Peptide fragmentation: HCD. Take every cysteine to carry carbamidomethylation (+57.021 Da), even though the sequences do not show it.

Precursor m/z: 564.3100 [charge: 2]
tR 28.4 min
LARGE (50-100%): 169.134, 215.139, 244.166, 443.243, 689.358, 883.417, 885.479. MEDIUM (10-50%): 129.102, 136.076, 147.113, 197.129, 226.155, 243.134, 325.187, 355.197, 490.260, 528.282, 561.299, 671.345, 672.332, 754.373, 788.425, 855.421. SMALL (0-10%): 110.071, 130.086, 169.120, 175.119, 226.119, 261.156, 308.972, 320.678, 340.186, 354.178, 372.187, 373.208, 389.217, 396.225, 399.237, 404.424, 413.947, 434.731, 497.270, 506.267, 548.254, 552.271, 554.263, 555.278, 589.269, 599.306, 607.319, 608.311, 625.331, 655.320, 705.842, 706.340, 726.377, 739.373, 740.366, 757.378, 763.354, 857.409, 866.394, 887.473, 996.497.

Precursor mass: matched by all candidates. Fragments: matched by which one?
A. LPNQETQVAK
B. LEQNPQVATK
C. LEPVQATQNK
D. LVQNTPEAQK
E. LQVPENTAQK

Option C.

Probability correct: 99%
Interpreted peaks: y8++ 443.243, y6 689.358, y8 885.479, a2 215.139, int PV-CO 169.134, b2 243.134, int PV 197.129, y5 561.299, y1-H2O 129.102, y6-NH3 672.332, y7 788.425, y4 490.260, int PVQ 325.187, y1 147.113, y6-H2O 671.345, y3 389.217, int PVQA 396.225, y1-NH3 130.086, y2 261.156, int PVQATQ 625.331, y8-NH3++ 434.731, int PVQAT 497.270, b3 340.186, y3-NH3 372.187